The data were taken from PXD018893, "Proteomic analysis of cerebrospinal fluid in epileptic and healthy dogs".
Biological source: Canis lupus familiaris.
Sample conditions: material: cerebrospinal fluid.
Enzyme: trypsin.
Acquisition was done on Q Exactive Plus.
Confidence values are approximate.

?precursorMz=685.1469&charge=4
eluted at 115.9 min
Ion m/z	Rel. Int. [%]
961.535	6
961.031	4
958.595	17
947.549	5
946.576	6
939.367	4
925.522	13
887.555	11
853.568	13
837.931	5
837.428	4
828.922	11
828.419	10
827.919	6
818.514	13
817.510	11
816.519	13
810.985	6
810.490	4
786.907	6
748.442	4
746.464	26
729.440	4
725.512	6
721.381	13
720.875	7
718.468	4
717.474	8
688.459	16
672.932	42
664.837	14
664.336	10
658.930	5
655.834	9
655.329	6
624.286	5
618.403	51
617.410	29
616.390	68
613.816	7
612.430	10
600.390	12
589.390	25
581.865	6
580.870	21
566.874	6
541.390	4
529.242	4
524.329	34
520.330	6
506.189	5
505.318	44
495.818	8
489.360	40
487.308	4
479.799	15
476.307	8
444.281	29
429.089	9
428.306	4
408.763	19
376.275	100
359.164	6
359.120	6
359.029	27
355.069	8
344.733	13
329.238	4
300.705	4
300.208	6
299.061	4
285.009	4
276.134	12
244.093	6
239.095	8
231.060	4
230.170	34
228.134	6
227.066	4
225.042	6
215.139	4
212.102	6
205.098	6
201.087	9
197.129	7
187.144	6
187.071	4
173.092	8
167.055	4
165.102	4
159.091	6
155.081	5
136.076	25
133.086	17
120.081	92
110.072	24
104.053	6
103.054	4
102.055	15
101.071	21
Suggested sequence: [+229.1629]-VVIALQHGLAIFQDDAAEQLK[+229.1629]
Match probability: 99%
Modifications: a TMT 6/10/11-plex tag on the N-terminus and a TMT 6/10/11-plex tag on K21
Chemical formula: C119[13C]8H207N29[15N]2O35
Calculated mass: 2736.5580 Da
Precursor error: +0.2 ppm
Intensity explained: 49%
Cleavages seen: 16 of 20
Peak annotations: immonium Q = 101.071, immonium E = 102.055, immonium H = 110.072, immonium F = 120.081, int(AE-28) = 173.092, int(DA) = 187.071, int(AE) = 201.087, cleaved tag = 230.170, int(DD) = 231.060, int(QD) = 244.093, int(FQ) = 276.134, b1 = 329.238, int(QDD) = 359.120, y1 = 376.275, b2 = 428.306, b7-17(2+) = 487.308, y2 = 489.360, b7(2+) = 495.818, int(FQDD) = 506.189, b8(2+) = 524.329, b3 = 541.390, b9(2+) = 580.870, y3-17 = 600.390, b4 = 612.430, b10(2+) = 616.390, b11(2+) = 672.932, b5 = 725.512, y4-17 = 729.440, y4 = 746.464, b13(2+) = 810.490, b13(2+) 13C = 810.985, b6 = 853.568, b15(2+) = 925.522